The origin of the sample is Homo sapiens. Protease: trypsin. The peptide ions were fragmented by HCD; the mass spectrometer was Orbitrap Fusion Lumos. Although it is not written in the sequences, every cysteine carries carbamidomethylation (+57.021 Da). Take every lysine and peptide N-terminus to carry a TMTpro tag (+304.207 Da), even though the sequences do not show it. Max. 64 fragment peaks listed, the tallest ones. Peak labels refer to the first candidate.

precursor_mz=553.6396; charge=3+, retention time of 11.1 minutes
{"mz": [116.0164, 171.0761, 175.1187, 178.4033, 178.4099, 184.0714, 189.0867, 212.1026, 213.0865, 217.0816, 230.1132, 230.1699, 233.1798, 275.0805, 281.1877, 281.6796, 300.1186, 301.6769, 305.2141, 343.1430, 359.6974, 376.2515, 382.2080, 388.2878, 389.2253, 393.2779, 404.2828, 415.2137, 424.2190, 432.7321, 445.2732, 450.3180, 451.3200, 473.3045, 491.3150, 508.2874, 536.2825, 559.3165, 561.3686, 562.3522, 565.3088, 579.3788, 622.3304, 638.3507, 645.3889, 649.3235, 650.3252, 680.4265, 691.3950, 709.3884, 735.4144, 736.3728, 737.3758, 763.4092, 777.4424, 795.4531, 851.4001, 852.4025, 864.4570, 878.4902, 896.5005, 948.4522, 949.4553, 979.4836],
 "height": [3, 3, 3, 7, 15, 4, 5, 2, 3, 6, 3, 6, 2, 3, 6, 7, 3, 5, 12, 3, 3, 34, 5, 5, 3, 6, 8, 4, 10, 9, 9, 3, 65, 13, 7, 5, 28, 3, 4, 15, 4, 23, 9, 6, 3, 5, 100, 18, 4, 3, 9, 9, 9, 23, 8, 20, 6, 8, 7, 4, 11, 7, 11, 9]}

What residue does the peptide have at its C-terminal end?
Lysine, i.e. K.

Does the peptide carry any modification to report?
Negative.

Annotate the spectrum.
y1 451.3200
y2 579.3788
y3 680.4265
y4 795.4531
y5 896.5005
b1 376.2515
b2 536.2825
b3 650.3252
b4 763.4092
b5 864.4570
b6 979.4836
y2-H2O 561.3686
y2-NH3 562.3522
y2-NH3++ 281.6796
y4-H2O 777.4424
y4-H2O++ 389.2253
y5-H2O 878.4902
a2 508.2874
a3 622.3304
a4 735.4144
internal TD-CO 189.0867
internal TQ-H2O 212.1026
internal TD 217.0816
internal TQ 230.1132
internal CN 275.0805
tag ion 305.2141

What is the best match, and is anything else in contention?
  ACNLTDTQK | 0.99
Apparently also in the isolation window: VSM[Oxidation]APDGNGGLYR (3+, m/z 552.95): y1 175.1187, b2 491.3150, y5 565.3088, b3 638.3507, b4 709.3884, y7 736.3728, y8 851.4001, y9 948.4522